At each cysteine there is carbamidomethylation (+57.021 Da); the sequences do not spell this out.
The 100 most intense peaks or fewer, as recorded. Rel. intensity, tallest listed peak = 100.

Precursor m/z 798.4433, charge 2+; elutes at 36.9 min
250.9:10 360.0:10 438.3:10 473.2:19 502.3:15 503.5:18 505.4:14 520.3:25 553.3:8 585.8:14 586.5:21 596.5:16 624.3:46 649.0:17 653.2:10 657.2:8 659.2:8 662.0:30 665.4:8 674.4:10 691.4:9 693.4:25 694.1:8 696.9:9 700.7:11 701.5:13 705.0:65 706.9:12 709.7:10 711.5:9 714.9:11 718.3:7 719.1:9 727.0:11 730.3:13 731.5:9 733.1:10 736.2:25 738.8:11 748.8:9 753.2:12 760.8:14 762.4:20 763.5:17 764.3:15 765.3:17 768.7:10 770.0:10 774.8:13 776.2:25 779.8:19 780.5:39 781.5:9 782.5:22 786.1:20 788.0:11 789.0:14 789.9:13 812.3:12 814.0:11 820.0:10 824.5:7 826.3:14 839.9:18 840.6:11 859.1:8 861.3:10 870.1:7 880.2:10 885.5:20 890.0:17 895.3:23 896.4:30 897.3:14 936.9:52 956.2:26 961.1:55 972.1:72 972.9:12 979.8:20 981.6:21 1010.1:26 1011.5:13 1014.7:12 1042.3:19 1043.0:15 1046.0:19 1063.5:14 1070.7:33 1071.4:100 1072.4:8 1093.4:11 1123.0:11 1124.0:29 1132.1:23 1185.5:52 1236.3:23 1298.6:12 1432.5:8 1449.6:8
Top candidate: SVSHNVSALDLLNVK
Probability correct: 99%
Modified residues: none
Molecular formula: C69H118N20O23
Mass error: +2.6 ppm
Backbone bonds with an ion: 10 of 14
Protein match: Aldehyde-alcohol dehydrogenase (C8U37_1337, A0A2T5I843)
Termini: one end was not made by the enzyme
Residues whose order the peaks leave open: S1-V2, A8-L9, D10-L11, N13-V14
What each peak is: 360.0 (y3); 473.2 (y4); 701.5 (y6); 885.5 (y8); 972.1 (y9); 1071.4 (y10); 1185.5 (y11); 662.0 (y12^2); 705.0 (y13^2); 624.3 (b6); 895.3 (b9); 1449.6 (b14); 765.3 (b8-NH3); 553.3 (b11-H2O^2); 1432.5 (b14-NH3); 1072.4 (y10 isotope)

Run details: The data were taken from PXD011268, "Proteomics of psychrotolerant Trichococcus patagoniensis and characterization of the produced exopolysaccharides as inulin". The sample was prepared from Trichococcus patagoniensis. Recorded for this sample: strain: DSM 18806T; material: cells; treatment: growth at 30 °C; extract: French press lysate, in-gel tryptic digest; fraction: gel slice a. The peptides result from digestion with trypsin. The spectra come from LTQ Orbitrap, and fragmentation was by CID. Fragment masses are of low resolution, good to about 0.5 m/z.